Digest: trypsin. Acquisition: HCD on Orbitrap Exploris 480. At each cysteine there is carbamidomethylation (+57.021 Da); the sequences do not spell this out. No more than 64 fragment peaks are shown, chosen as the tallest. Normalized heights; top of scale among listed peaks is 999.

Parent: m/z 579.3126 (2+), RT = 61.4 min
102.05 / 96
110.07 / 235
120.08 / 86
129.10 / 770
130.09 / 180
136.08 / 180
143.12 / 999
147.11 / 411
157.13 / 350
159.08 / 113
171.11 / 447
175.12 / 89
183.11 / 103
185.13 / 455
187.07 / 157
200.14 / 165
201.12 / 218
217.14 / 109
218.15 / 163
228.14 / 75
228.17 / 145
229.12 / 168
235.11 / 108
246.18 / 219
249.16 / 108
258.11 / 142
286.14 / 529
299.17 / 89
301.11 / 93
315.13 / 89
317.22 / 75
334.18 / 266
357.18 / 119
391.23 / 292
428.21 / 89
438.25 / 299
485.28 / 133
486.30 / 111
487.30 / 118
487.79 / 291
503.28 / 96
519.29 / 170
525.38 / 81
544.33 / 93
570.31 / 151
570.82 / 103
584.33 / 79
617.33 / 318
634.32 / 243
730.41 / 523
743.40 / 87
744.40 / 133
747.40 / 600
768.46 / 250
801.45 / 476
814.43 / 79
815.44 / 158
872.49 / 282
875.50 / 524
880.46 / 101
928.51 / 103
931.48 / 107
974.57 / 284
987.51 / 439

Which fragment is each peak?
ion	m/z
y1	147.11
y2	218.15
y3	317.22
y5	503.28
y6	617.33
y7	730.41
y8	801.45
y9	872.49
y10	987.51
b2	171.11
b3	286.14
b4	357.18
b5	428.21
y1-H2O	129.10
y1-NH3	130.09
y2-H2O	200.14
y2-NH3	201.12
y5-H2O	485.28
a2	143.12
p-H2O 2+	570.31
int. DAA	258.11
int. ALN	299.17
int. NDA	301.11

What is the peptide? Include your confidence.
GLDAALNDAVAK 99%
Probable co-eluting peptide: ALVKLDGAPFK, charge 2, m/z 579.85; its peaks: b2 185.13, y3 391.23, y5 519.29, b5 525.38, y6 634.32, y7 747.40, b8 768.46, y8 875.50, y9 974.57